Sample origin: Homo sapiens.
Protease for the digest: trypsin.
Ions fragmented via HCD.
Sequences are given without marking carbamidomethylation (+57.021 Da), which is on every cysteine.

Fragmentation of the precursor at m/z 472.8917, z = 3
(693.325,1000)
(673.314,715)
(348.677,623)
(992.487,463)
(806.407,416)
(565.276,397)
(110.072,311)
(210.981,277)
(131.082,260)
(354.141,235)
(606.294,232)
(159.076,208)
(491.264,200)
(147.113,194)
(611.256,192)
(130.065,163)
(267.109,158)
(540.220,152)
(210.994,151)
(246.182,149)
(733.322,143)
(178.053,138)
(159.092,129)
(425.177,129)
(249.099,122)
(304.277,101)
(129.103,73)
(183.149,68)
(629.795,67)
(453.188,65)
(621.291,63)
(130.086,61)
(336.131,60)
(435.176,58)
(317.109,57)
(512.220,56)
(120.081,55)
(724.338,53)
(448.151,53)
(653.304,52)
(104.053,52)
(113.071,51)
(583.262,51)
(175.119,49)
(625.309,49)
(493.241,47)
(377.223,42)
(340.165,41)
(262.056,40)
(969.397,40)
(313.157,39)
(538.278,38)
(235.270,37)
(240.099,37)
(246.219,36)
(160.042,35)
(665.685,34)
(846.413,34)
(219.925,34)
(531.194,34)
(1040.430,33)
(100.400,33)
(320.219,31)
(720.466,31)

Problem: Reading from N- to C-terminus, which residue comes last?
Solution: Lysine (K).

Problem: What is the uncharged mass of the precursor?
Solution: Evaluating 3 × (m/z − 1.00728) gives 1415.653 Da.

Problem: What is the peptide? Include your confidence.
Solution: ASEHWISDNMVK
Certainty: high

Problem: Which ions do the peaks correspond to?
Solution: 147.113 y1, 246.182 y2, 377.223 y3, 491.264 y4, 606.294 y5, 693.325 y6, 806.407 y7, 992.487 y8, 565.276 y9^2+, 629.795 y10^2+, 673.314 y11^2+, 159.076 b2, 425.177 b4, 611.256 b5, 724.338 b6, 1040.430 b9, 129.103 y1-H2O, 130.086 y1-NH3, 621.291 y10-NH3^2+, 131.082 a2, 583.262 a5, 249.099 int(EH-H2O), 267.109 int(EH), 317.109 int(SDN), 336.131 int(SEH-H2O), 354.141 int(SEH), 435.176 int(EHW-H2O), 448.151 int(SDNM), 453.188 int(EHW), 540.220 int(SEHW), 104.053 immonium M, 110.072 immonium H, 159.092 immonium W

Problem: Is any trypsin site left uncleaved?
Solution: None present.